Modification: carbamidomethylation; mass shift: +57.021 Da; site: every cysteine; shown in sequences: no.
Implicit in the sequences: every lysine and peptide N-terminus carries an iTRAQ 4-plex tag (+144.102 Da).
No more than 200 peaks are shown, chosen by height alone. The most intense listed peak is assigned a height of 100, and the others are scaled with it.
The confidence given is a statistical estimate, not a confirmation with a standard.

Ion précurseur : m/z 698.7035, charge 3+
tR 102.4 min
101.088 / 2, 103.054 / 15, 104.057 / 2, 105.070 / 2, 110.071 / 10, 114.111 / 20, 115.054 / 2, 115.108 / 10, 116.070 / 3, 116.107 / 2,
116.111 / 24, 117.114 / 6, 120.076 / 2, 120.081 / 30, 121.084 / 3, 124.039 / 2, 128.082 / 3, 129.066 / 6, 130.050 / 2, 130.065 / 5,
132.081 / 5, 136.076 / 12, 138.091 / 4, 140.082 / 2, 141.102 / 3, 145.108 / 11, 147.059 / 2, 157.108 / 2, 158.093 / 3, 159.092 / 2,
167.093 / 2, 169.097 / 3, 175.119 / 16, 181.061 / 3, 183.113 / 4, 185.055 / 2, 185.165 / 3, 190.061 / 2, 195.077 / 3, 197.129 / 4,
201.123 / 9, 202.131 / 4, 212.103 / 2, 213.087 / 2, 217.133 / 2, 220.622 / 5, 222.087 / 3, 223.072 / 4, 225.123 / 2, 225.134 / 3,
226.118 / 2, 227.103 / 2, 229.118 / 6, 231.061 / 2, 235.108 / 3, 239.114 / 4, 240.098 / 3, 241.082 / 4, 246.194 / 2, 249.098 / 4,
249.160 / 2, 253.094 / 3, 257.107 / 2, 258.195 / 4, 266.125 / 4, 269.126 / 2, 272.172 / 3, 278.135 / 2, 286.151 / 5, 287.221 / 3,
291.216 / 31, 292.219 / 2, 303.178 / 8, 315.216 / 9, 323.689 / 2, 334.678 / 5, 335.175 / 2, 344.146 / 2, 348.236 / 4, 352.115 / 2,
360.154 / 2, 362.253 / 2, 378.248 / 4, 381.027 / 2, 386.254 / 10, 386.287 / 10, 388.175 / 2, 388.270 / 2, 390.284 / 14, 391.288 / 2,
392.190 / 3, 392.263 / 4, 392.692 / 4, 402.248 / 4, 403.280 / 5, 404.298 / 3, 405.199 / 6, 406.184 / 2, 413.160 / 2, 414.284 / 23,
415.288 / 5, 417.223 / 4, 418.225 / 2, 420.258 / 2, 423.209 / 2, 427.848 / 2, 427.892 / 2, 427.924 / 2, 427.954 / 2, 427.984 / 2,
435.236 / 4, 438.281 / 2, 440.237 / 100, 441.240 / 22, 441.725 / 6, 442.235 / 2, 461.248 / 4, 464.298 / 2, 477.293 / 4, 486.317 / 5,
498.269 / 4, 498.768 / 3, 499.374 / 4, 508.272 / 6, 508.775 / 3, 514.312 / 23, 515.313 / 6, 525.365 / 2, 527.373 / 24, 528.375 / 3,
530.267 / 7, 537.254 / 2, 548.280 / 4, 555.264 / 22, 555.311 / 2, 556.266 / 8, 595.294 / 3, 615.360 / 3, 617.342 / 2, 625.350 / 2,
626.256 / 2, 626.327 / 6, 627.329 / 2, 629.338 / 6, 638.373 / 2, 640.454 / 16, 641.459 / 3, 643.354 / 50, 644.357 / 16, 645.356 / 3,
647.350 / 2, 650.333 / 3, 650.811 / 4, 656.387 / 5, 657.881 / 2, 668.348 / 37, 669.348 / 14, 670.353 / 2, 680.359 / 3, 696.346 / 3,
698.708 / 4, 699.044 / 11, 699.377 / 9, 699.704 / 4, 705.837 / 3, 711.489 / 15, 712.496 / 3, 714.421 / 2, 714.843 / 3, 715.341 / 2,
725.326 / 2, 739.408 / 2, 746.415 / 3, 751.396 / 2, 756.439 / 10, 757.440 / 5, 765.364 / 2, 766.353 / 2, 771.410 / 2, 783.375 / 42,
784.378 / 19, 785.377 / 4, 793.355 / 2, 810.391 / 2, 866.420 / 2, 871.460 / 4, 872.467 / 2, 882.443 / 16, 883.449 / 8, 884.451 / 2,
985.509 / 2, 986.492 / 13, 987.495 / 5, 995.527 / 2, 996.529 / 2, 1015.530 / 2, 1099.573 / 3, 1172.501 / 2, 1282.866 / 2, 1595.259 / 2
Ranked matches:
  LQQELDDLLVDLDHQR (99%)
PTMs: only the fixed ones; Calculated mass: 2093.0875 Da; Mass error: +0.6 ppm; Bonds covered: 15 of 15; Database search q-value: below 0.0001; From protein: Myosin-9 (MYH9, P35579); Organism: Homo sapiens; Neutral mass: 2093.089 Da; Order taken from the database: none
Annotated peaks: 175.119 [y1], 303.178 [y2], 440.237 [y3], 220.622 [y3^2+], 555.264 [y4], 278.135 [y4^2+], 668.348 [y5], 334.678 [y5^2+], 783.375 [y6], 392.190 [y6^2+], 882.443 [y7], 441.725 [y7^2+], 995.527 [y8], 498.269 [y8^2+], 258.195 [b1], 386.254 [b2], 514.312 [b3], 643.354 [b4], 756.439 [b5], 871.460 [b6], 986.492 [b7], 1099.573 [b8], 157.108 [y1-H2O], 158.093 [y1-NH3], 286.151 [y2-NH3], 423.209 [y3-NH3], 537.254 [y4-H2O], 650.333 [y5-H2O], 765.364 [y6-H2O], 766.353 [y6-NH3], 626.327 [b4-NH3], 739.408 [b5-NH3], 486.317 [a3], 615.360 [a4], 698.708 [parent^3+], 201.123 [int(LD-CO)], 229.118 [int(LD)], 231.061 [int(DD)], 253.094 [int(DH)], 266.125 [int(HQ)], 344.146 [int(LDD)], 110.071 [Imm-H], 145.108 [cleaved tag], 114.111 [tag reporter], 115.108 [tag reporter], 116.107 [tag reporter], 116.111 [tag reporter], 117.114 [tag reporter], 441.240 [y3 M+1], 498.768 [y8^2+ M+1], 515.313 [b3 M+1], 556.266 [y4 M+1], 627.329 [b4-NH3 M+1], 644.357 [b4 M+1], 645.356 [b4 M+2], 669.348 [y5 M+1], 670.353 [y5 M+2], 757.440 [b5 M+1], 784.378 [y6 M+1], 785.377 [y6 M+2], 872.467 [b6 M+1], 883.449 [y7 M+1], 884.451 [y7 M+2], 987.495 [b7 M+1], 996.529 [y8 M+1]

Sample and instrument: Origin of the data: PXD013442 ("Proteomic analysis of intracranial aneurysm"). Species: Homo sapiens. Pooled tissue disrupted in liquid nitrogen, lysed in 0.5% SDS/100 mM TEAB, BCA assay; serum pooled and depleted with MARS-14 column; iTRAQ labelling; LC-MS/MS on LTQ Orbitrap. Sample conditions: material: brain vessel tissue; groups in itraq mix: control and three intracranial aneurysm subgroups (pooled). Cleavage enzyme: trypsin. The instrument in this experiment was LTQ Orbitrap; ions were fragmented by HCD.